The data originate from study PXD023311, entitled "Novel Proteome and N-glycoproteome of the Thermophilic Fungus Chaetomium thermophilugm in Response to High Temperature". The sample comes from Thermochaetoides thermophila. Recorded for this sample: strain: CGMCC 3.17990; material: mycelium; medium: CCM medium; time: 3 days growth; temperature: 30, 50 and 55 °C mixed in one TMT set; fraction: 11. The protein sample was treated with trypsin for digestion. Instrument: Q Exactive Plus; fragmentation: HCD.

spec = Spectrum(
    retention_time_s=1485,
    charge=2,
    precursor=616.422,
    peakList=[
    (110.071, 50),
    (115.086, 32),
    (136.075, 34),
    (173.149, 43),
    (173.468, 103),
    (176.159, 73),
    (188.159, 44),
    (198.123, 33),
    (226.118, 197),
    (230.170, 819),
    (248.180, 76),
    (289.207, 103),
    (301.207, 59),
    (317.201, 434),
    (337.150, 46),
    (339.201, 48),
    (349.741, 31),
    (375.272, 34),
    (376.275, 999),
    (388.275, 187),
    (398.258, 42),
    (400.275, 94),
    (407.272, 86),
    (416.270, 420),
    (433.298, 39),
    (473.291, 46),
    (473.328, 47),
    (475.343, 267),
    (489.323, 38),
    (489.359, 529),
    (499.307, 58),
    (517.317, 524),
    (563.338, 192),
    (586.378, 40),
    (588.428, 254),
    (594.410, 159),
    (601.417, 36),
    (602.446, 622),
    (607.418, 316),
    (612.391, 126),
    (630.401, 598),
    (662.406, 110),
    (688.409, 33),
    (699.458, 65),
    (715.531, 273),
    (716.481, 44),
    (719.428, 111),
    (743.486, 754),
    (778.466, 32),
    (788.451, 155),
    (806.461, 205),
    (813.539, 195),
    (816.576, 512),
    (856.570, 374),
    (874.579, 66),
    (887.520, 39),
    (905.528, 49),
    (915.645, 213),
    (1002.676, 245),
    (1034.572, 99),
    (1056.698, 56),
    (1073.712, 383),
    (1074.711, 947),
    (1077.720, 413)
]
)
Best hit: (tmt)-SVTILIK(tmt)
Estimated confidence: 99%
Calculated mass: 1230.8317 Da
Backbone bonds with an ion: 6 of 6
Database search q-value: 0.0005
Protein match: T-complex protein 1 subunit zeta (CTHT_0019120, G0S2Z9)
Observed mass: 1230.829 Da
Residues the ladder does not order: none
Fragment annotation: 230.170 = cleaved tag, 289.207 = a1, 317.201 = b1, 376.275 = y1, 388.275 = a2, 398.258 = b2-H2O, 400.275 = y5-NH3²⁺, 416.270 = b2, 489.323 = a3, 489.359 = y2, 499.307 = b3-H2O, 517.317 = b3, 602.446 = y3, 607.418 = parent-H2O²⁺, 612.391 = b4-H2O, 630.401 = b4, 715.531 = y4, 743.486 = b5, 816.576 = y5, 856.570 = b6, 915.645 = y6